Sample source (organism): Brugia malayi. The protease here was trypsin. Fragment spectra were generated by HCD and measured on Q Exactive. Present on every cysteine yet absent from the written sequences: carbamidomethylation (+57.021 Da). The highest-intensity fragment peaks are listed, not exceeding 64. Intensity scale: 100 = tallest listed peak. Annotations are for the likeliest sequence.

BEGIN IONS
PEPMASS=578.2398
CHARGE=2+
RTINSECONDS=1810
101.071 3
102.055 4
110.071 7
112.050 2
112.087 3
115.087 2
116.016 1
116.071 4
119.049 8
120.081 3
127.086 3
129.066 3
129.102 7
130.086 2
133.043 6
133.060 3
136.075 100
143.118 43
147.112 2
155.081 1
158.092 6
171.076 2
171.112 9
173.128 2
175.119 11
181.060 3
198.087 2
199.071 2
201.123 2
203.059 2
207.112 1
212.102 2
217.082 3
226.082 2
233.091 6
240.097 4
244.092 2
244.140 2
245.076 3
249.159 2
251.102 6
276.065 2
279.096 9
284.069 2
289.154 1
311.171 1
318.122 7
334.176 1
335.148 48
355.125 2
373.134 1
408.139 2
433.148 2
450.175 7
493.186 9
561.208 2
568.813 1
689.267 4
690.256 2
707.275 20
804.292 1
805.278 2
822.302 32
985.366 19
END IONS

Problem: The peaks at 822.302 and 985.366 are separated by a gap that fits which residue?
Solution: A difference of 163.064 is observed; it matches tyrosine (Y), residue mass 163.063.

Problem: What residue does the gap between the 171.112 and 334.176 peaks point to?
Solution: A residue mass of 163.063, that of tyrosine (Y), matches the observed gap of 163.064.

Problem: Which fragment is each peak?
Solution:
175.12,y1 +R
335.15,y2 +C
450.18,y3 +D
707.28,y5 +EQ
822.30,y6 +D
985.37,y7 +Y
493.19,y7 2+
171.11,b2 +GL
334.18,b3 +Y
158.09,y1-NH3
318.12,y2-NH3
433.15,y3-NH3
561.21,y4-NH3
690.26,y5-NH3
805.28,y6-NH3
143.12,a2
217.08,int(DE-CO)
244.09,int(QD)
245.08,int(DE)
251.10,int(YD-CO)
276.07,int(DC)
279.10,int(YD)
355.13,int(DEQ-H2O)
373.13,int(DEQ)
408.14,int(YDE)
101.07,Imm-Q
102.06,Imm-E
112.09,Imm-R-NH3
133.04,Imm-C(cam)
136.08,Imm-Y

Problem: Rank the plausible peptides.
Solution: GLYDEQDCR - 0.99